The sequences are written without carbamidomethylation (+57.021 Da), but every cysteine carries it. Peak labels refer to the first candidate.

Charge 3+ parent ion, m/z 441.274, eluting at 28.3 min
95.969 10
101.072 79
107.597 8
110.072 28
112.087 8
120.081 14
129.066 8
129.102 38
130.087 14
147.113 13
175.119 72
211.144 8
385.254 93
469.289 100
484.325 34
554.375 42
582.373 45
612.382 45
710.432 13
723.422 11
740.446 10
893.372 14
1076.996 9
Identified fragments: y1 +R (175.119), y3 +PL (385.254), y4 +V (484.325), y5 +Q (612.382), y6 +Q (740.446), b5 (469.289), b6 +L (582.373), b7 +Q (710.432), y6-17 (723.422), a6 (554.375), PL internal (211.144), imm Q (101.072), imm R-17 (112.087)
Assignment: RVVGGLQQVPLR
Estimated confidence: very high
Alternatives: nothing close
Elemental formula: C58H104N20O15
Calculated mass: 1320.7990 Da
Cleavages seen: 6 of 11

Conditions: Species of origin: Microbacterium sp. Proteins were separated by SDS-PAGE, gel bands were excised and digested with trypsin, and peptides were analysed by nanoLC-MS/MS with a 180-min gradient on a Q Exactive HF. Peptides were generated by digestion with trypsin. Acquired on Q Exactive HF.